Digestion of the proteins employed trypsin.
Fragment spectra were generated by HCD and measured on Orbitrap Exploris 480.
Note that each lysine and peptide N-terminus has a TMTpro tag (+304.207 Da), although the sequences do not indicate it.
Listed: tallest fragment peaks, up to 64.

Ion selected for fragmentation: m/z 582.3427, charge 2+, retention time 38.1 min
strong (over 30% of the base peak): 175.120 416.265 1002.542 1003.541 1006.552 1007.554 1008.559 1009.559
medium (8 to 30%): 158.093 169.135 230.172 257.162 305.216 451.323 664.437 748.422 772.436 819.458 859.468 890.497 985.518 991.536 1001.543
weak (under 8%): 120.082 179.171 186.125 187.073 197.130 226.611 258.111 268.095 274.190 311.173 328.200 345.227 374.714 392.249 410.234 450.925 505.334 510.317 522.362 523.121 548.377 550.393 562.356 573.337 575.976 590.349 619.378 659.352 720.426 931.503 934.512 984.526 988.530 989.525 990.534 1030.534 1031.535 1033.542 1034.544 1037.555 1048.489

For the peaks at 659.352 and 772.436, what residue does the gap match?
The gap comes to 113.084. The residue that fits is leucine or isoleucine (L/I), residue mass 113.084.

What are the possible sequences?
#1 SLGGEAAVR: very high

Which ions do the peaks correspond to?
y1-NH3 158.093, y1 175.120, y2-NH3 257.162, int GEA 258.111, y2 274.190, intact tag 305.216, y3-NH3 328.200, y3 345.227, b1 392.249, y4 416.265, b2 505.334, b3 562.356, precursor-H2O 2+ 573.337, b4 619.378, y7 659.352, a5 720.426, b5 748.422, y8 772.436, b6 819.458, b7 890.497